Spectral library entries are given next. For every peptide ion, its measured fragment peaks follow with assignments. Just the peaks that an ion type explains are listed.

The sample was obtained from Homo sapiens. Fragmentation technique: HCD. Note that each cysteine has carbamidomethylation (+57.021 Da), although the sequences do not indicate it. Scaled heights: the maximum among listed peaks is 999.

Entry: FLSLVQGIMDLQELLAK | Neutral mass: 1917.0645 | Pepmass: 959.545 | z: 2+
| peak_mz | Relative | annotation |
| ---: | ---: | ---: |
| 120.0818 | 371 | imm F |
| 201.1246 | 305 | y2-NH3 |
| 218.1513 | 213 | y2 |
| 228.1348 | 83 | int VQ |
| 233.1664 | 396 | a2 |
| 261.1617 | 510 | b2 |
| 282.1839 | 57 | int SLV-H2O |
| 285.1587 | 63 | int VQG |
| 300.1946 | 220 | int SLV |
| 330.1837 | 596 | b3-H2O |
| 331.2363 | 198 | y3 |
| 348.1940 | 583 | b3 |
| 371.1937 | 53 | int LQE |
| 413.2775 | 78 | int LSLV |
| 433.2827 | 77 | a4 |
| 443.2675 | 586 | b4-H2O |
| 444.3229 | 88 | y4 |
| 461.2778 | 200 | b4 |
| 532.3542 | 211 | a5 |
| 542.3412 | 64 | b5-H2O |
| 560.3466 | 177 | b5 |
| 573.3611 | 80 | y5 |
| 688.4068 | 59 | b6 |
| 701.4172 | 91 | y6 |
| 814.5018 | 307 | y7 |
| 929.5372 | 264 | y8 |
| 1060.5712 | 561 | y9 |
| 1173.6731 | 162 | y10 |
| 1230.6838 | 999 | y11 |
| 1341.7196 | 554 | y12-NH3 |
| 1358.7344 | 591 | y12 |
| 1457.8224 | 349 | y13 |
END
Assignment confidence: almost certain

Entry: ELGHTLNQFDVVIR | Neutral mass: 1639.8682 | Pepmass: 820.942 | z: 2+
| peak_mz | Relative | annotation |
| ---: | ---: | ---: |
| 110.0723 | 131 | imm H |
| 120.0817 | 48 | imm F |
| 167.0935 | 45 | int GH-CO |
| 175.1194 | 190 | y1 |
| 195.0887 | 47 | int GH |
| 215.1393 | 214 | a2 |
| 225.1236 | 99 | b2-H2O |
| 243.1110 | 56 | int NQ |
| 243.1353 | 119 | b2 |
| 288.2036 | 100 | y2 |
| 296.1372 | 35 | int GHT |
| 387.2721 | 102 | y3 |
| 409.2202 | 138 | a4 |
| 419.2040 | 121 | b4-H2O |
| 437.2149 | 148 | b4 |
| 486.3413 | 329 | y4 |
| 520.2516 | 185 | b5-H2O |
| 538.2637 | 147 | b5 |
| 601.3654 | 46 | y5 |
| 633.3392 | 45 | b6-H2O |
| 651.3525 | 52 | b6 |
| 662.3602 | 51 | y11-H2O^2+ |
| 671.3691 | 156 | y11^2+ |
| 690.8753 | 112 | y12-H2O^2+ |
| 699.8785 | 198 | y12^2+ |
| 748.4309 | 117 | y6 |
| 811.9395 | 999 | precursor-H2O^2+ |
| 876.4885 | 114 | y7 |
| 990.5334 | 352 | y8 |
| 1103.6292 | 410 | y9 |
| 1137.5422 | 55 | b10-H2O |
| 1204.6740 | 484 | y10 |
| 1254.6010 | 34 | b11 |
END
Assignment confidence: almost certain